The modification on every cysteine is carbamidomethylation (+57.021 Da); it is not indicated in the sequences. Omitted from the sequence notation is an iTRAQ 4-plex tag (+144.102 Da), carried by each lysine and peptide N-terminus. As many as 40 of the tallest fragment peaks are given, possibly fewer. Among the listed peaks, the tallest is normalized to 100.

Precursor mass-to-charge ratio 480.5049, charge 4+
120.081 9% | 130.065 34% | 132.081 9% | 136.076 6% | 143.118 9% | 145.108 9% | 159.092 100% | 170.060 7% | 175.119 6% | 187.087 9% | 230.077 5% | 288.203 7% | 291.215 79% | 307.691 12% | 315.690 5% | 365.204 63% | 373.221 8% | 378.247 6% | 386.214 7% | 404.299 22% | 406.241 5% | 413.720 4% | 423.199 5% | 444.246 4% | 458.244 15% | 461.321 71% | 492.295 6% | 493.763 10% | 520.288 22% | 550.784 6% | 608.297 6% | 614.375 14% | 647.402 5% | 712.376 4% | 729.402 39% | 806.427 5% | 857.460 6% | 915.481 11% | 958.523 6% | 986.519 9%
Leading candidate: RVVDDWANDGWGLK, 0.99
Mods: only the fixed ones
Elemental formula: C81[13C]6H131N23[15N]2O24
Error: -1.9 ppm
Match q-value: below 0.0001
From protein: Calnexin (Canx, P35564)
Protein positions: 446-459
Precursor neutral mass: 1917.990 Da
Order not fixed by the main ion series: R1-D4
What each peak is:
  145.108 whole tag
  159.092 Imm-W
  230.077 internal-ND
  291.215 y1
  307.691 b4++
  315.690 y4-NH3++
  365.204 b5++
  404.299 y2
  458.244 b6++
  461.321 y3
  493.763 b7++
  550.784 b8++
  608.297 b9++
  614.375 b4
  647.402 y4
  712.376 b5-NH3
  729.402 b5
  915.481 b6
  958.523 a7
  986.519 b7

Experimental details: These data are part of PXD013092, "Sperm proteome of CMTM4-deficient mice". The sample derives from Mus musculus. Protease: trypsin. Note that the instrument was Q Exactive.